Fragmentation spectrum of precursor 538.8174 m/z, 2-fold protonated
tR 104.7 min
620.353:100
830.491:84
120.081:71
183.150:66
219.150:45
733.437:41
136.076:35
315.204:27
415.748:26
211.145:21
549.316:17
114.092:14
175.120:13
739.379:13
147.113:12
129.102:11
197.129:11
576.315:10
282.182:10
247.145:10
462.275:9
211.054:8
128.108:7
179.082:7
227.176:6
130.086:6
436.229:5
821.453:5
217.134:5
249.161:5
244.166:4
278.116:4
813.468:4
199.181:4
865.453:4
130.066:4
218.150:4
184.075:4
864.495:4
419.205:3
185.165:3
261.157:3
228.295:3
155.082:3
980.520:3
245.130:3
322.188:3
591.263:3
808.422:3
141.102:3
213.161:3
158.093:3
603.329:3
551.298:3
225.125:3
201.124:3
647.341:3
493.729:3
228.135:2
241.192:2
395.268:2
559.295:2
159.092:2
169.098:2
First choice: VFPIALNFR
Conf.: 99%
PTMs: none
Calculated monoisotopic mass: 1075.6179 Da
Precursor error: +2.2 ppm
Share of listed intensity explained: 67%
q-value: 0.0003
Order not shown by the fragments: V1-F2
Matched peaks:
y1: 175.120
y2: 322.188
y3: 436.229
y4: 549.316
y5: 620.353
y6: 733.437
y7: 830.491
y7++: 415.748
b2: 247.145
y1-NH3: 158.093
y3-NH3: 419.205
y5-NH3: 603.329
y7-NH3: 813.468
a2: 219.150
int. PI-CO: 183.150
int. PI: 211.145
int. FP-CO: 217.134
int. LN: 228.135
int. FP: 245.130
int. PIA: 282.182
int. PIAL: 395.268
imm F: 120.081

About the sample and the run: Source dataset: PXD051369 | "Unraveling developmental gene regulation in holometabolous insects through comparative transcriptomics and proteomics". Sample from Bombyx mori. Enzyme: trypsin. Instrument and fragmentation method: Orbitrap Exploris 480, HCD.